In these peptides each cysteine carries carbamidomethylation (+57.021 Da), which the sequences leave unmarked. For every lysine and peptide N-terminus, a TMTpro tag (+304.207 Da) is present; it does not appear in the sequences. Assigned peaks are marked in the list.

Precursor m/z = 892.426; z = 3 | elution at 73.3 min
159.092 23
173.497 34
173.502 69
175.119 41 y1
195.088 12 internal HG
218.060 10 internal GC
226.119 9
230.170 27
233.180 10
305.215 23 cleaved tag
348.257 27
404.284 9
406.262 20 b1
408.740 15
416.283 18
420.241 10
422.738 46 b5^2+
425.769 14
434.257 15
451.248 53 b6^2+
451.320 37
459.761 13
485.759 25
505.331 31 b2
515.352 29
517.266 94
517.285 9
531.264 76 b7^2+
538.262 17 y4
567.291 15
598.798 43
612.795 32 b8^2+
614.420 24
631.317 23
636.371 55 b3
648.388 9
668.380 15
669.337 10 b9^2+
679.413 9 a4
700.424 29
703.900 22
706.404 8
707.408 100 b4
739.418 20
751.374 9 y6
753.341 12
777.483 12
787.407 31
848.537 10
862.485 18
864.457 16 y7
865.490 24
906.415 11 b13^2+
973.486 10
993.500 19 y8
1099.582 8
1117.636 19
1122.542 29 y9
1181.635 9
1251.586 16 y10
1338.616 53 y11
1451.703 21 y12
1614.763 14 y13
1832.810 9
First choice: TVMAHGCYLSEEELNVFSER 99%
Mods: only the fixed ones
Theoretical neutral mass: 2674.2692 Da
Backbone bonds with an ion: 16 of 19
Protein: Guanine deaminase (Gda, Q9WTT6)
Position in protein: 275-294
Neutral mass: 2674.256 Da
Stretches of unproven order: N15-V16, F17-E19

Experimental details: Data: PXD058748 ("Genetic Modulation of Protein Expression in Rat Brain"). Taxon: Rattus norvegicus. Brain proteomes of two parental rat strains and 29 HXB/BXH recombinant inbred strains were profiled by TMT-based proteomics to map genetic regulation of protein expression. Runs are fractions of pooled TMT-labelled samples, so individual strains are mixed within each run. Conditions of this sample: material: whole brain. The protease used was trypsin. The instrument in this experiment was Orbitrap Fusion; ions were fragmented by HCD.